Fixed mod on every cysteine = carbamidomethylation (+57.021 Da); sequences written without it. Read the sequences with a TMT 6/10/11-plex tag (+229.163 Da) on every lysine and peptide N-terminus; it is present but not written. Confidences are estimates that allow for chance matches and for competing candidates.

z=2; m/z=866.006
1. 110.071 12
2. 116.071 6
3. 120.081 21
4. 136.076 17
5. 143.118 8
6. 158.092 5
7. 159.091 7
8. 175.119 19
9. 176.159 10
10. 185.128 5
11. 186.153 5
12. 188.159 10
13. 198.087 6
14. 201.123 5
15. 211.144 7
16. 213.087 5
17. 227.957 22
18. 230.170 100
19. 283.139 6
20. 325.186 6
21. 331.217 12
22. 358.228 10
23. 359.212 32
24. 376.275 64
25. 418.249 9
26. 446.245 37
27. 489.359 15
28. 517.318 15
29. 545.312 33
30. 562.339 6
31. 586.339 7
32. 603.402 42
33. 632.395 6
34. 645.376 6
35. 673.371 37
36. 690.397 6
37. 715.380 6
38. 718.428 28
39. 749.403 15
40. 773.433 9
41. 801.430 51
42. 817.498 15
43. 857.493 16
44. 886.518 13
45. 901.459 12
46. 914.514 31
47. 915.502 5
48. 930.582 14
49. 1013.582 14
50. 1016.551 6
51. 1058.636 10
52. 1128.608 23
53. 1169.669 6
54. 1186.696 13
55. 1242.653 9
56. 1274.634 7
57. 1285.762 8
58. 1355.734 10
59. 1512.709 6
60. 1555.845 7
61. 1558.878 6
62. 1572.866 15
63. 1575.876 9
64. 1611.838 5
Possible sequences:
- ESVQQLVDNLK	near certain, 99%
Explained intensity: 68%
Bonds covered: 10 of 10
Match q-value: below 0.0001
Protein's organism: Drosophila melanogaster
Observed mass: 1729.997 Da
Fragment annotation:
y1: 376.275
y2: 489.359
y3: 603.402
y4: 718.428
y5: 817.498
y6: 930.582
y7: 1058.636
y8: 1186.696
y9: 1285.762
b1: 359.212
b2: 446.245
b3: 545.312
b4: 673.371
b5: 801.430
b6: 914.514
b7: 1013.582
b8: 1128.608
b9: 1242.653
b10: 1355.734
y8-NH3: 1169.669
a1: 331.217
a2: 418.249
a3: 517.318
a4: 645.376
a5: 773.433
a6: 886.518
precursor-NH3++: 857.493
intact tag: 230.170

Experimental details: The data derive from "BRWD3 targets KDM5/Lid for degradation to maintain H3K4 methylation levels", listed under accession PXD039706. Sampled organism(s): Drosophila melanogaster. Recorded for this sample: material: embryos; time: 18-24 h after egg laying; extract: anti-HA immunoprecipitation; mixed conditions: BRWD3-HA IP and Oregon-R control IP, 3 replicates each. Protein digestion was performed with trypsin. Run on Orbitrap Fusion, fragmented with HCD.